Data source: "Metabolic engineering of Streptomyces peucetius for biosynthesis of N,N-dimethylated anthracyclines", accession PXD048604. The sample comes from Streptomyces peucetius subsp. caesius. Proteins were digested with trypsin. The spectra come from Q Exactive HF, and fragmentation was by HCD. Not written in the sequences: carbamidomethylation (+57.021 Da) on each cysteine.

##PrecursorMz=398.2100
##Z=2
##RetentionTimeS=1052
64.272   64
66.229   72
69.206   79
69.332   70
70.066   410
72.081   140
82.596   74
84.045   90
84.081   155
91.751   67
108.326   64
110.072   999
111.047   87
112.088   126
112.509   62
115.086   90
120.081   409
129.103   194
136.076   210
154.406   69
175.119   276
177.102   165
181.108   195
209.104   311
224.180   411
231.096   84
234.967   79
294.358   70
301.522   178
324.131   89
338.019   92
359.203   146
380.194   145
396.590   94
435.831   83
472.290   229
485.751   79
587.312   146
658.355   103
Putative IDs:
1) HADLPSR (confidence 0.99)
PTMs: none | Elemental formula: C33H54N12O11 | Error: +2.4 ppm | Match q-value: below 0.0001 | Measured neutral mass: 794.405 Da
Annotation:
mz,ion
70.066,imm(P)
110.072,imm(H)
112.088,imm(R-NH3)
175.119,y1
181.108,a2
209.104,b2
324.131,b3
359.203,y3
472.290,y4
587.312,y5
658.355,y6